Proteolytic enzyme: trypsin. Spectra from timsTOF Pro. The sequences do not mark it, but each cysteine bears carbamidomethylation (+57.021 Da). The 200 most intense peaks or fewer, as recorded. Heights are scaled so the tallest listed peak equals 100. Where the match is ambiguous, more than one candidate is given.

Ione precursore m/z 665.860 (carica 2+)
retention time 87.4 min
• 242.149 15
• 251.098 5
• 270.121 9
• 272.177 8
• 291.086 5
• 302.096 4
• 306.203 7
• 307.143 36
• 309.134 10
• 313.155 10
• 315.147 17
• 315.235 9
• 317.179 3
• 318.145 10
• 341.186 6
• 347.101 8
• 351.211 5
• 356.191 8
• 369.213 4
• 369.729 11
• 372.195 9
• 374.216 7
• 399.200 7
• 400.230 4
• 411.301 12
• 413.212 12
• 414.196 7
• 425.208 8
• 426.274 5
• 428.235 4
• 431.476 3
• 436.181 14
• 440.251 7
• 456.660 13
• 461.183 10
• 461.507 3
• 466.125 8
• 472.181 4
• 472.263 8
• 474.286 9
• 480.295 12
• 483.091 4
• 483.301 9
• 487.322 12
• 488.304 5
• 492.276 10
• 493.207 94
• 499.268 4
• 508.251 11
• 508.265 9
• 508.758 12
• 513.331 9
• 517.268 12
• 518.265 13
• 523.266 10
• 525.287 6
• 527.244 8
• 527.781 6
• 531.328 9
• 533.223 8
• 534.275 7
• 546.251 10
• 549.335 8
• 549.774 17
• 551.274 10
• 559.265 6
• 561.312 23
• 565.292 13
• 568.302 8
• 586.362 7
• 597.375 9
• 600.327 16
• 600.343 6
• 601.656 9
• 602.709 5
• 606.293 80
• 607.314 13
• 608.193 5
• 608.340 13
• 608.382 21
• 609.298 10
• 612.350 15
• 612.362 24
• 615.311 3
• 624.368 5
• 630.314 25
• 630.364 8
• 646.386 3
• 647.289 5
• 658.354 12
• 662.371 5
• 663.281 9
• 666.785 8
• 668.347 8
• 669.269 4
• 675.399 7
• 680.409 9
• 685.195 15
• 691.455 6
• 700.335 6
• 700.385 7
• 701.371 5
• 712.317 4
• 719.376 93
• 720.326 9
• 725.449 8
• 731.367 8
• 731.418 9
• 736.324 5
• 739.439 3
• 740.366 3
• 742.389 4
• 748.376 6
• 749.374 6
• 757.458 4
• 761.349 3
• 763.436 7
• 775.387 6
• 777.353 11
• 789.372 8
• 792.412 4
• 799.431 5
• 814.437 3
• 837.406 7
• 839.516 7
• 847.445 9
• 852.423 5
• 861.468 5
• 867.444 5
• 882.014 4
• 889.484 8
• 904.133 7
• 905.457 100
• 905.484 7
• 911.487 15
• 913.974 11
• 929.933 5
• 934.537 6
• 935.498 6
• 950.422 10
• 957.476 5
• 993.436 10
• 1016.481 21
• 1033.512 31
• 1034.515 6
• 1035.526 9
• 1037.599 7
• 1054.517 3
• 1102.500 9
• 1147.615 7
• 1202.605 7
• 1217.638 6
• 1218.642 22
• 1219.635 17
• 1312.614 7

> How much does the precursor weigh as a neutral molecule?
It is 1329.705 Da, since (m/z − 1.00728) × 2 gives that value.

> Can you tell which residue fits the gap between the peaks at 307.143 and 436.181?
Gap 129.038: glutamate (E), residue mass 129.043.

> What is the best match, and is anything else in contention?
* IALQWILGECK - 0.99

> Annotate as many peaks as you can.
y2+ 307.143, GEC internal 347.101, b4+ 426.274, y3+ 436.181, y4+ 493.207, ALQW internal 499.268, y8-H2O++ 508.251, y8-H2O++ isotope 508.758, y9-NH3++ 565.292, y5+ 606.293, b5+ 612.350, y6-H2O+ 701.371, y6+ 719.376, y7+ 905.457, y8-NH3+ 1016.481, y8+ 1033.512, y8+ isotope 1034.515, y10+ 1217.638

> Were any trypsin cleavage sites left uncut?
It has none.

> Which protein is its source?
Small ribosomal subunit protein uS7m (rsm7, O13744), residues 202 to 212.

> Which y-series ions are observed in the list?
y2, y3, y4, y5, y6, y7, y8 and y10.

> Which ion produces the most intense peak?
The peak at m/z 905.457 is y7+: the last 7 residues (WILGECK), charge 1+.